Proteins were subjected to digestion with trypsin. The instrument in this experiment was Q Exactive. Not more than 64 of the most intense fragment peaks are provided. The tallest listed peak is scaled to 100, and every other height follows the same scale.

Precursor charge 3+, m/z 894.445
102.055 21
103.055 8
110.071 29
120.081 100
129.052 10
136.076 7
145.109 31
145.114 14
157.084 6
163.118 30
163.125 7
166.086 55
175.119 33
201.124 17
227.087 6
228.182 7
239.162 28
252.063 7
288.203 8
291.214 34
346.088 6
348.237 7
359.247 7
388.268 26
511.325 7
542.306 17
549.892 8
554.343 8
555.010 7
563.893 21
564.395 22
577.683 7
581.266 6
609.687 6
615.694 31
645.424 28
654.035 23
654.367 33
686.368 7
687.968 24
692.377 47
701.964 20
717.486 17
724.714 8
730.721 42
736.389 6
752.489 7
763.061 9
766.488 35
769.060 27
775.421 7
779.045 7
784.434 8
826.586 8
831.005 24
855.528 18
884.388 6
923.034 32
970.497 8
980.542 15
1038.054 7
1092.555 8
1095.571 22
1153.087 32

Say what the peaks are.
166.086 [y1+ +F], 563.893 [b6++], 645.424 [b7++ +Y], 701.964 [b8++ +L], 766.488 [b9++ +E], 831.005 [b10++ +E], 923.034 [b12-H3PO4++], 980.542 [b13-H3PO4++], 1038.054 [b14-H3PO4++], 1095.571 [b15-H3PO4++], 1153.087 [b16-H3PO4++], 346.088 [internal DDD], 102.055 [imm. E], 120.081 [imm. F], 136.076 [imm. Y], 145.109 [tag ion], 564.395 [b6++ iso1]

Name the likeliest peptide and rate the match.
[iTRAQ4plex]-ARK[iTRAQ4plex]PIK[iTRAQ4plex]YLEES[Phospho]DDDDDLF
Estimated confidence: 99%

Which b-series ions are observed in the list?
b6, b7, b8, b9 and b10.

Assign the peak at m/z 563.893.
At m/z 563.893: b6++, corresponding to the first 6 residues (ARKPIK), charge 2+.